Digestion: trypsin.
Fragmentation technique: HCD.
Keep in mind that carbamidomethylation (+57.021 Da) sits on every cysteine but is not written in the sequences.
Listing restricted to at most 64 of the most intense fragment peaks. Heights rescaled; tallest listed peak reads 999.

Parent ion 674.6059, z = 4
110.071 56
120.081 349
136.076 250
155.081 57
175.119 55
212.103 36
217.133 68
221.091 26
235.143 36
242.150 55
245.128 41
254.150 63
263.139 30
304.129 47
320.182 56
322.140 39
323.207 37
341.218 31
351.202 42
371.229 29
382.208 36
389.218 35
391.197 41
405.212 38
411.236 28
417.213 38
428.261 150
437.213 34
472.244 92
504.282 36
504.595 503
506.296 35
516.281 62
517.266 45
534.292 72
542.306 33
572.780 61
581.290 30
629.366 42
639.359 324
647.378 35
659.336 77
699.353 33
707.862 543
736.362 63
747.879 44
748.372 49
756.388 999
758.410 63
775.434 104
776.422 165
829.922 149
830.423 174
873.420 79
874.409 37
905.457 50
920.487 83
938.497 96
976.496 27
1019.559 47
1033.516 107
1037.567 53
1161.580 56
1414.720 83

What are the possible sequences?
{"YGTIVIQYVFPPGVQGAEHPNPGVR": "99%"}

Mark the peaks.
175.119 (y1) | 428.261 (y4) | 542.306 (y5) | 639.359 (y6) | 320.182 (y6(2+)) | 776.422 (y7) | 905.457 (y8) | 976.496 (y9) | 1033.516 (y10) | 517.266 (y10(2+)) | 1161.580 (y11) | 581.290 (y11(2+)) | 659.336 (y13(2+)) | 1414.720 (y14) | 707.862 (y14(2+)) | 472.244 (y14(3+)) | 756.388 (y15(2+)) | 504.595 (y15(3+)) | 829.922 (y16(2+)) | 221.091 (b2) | 322.140 (b3) | 534.292 (b5) | 647.378 (b6) | 775.434 (b7) | 938.497 (b8) | 1037.567 (b9) | 411.236 (y4-NH3) | 263.139 (y5-NH3(2+)) | 572.780 (y11-NH3(2+)) | 699.353 (y14-NH3(2+)) | 747.879 (y15-NH3(2+)) | 304.129 (b3-H2O) | 417.213 (b4-H2O) | 516.281 (b5-H2O) | 629.366 (b6-H2O) | 758.410 (b7-NH3) | 920.487 (b8-H2O) | 1019.559 (b9-H2O) | 506.296 (a5) | 155.081 (PG internal) | 212.103 (PN internal) | 217.133 (FP-CO internal) | 242.150 (IQ internal) | 245.128 (FP internal) | 254.150 (PGV internal) | 341.218 (VIQ internal) | 351.202 (PPGV internal) | 371.229 (GTIV internal) | 382.208 (PGVQ internal) | 391.197 (QYV internal) | 405.212 (IQY internal) | 504.282 (VIQY internal) | 110.071 (immonium H) | 120.081 (immonium F) | 136.076 (immonium Y) | 830.423 (y16(2+)+i)

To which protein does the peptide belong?
Probable E3 ubiquitin-protein ligase DTX3 (DTX3, Q8N9I9), residues 235 to 259.